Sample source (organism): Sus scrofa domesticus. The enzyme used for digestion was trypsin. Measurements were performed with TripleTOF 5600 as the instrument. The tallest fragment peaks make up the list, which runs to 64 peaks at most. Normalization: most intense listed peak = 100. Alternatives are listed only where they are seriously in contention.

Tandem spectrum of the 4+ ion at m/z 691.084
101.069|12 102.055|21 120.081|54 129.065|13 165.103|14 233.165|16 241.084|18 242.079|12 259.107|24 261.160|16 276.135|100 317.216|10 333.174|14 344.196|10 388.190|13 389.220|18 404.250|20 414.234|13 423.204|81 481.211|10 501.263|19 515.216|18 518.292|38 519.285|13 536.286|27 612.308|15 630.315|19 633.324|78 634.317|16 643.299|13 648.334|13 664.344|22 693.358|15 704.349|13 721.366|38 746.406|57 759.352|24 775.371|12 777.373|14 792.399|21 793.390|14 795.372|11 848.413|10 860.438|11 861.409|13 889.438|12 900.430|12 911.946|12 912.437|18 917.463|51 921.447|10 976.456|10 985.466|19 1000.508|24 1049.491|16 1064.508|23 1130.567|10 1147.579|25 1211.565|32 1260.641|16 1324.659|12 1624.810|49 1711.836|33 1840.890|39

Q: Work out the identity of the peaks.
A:
- y3 +GLK, 317.216
- y4 +S, 404.250
- y5 +N, 518.292
- y6 +D, 633.324
- y7 +L, 746.406
- y8 +N, 860.438
- y9 +G, 917.463
- y10 +M(ox), 1064.508
- y11 +F, 1211.565
- y12 +I, 1324.659
- y15 +GDK, 1624.810
- y16 +S, 1711.836
- y17 +E, 1840.890
- y18 2+ +E, 985.466
- y20 2+ +GA, 1049.491
- b2 +FQ, 276.135
- b3 +F, 423.204
- b4 +I, 536.286
- b5 +Q, 664.344
- b6 +G, 721.366
- b7 +A, 792.399
- b8 +E, 921.447
- y5-NH3, 501.263
- y9-NH3, 900.430
- y10-CH4SO, 1000.508
- y11-CH4SO, 1147.579
- y17-H2O 2+, 911.946
- y17-NH3 2+, 912.437
- y18-H2O 2+, 976.456
- b2-NH3, 259.107
- b6-NH3, 704.349
- b7-NH3, 775.371
- int. GA, 129.065
- int. FI-CO, 233.165
- int. FI, 261.160
- int. QFI, 389.220
- int. GDKI, 414.234
- imm Q, 101.069
- imm E, 102.055
- imm F, 120.081

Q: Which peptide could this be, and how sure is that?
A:
- FQFIQGAEESGDKIFM(ox)GNLDNSGLK (0.99)

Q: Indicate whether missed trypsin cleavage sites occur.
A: 1, namely after K13.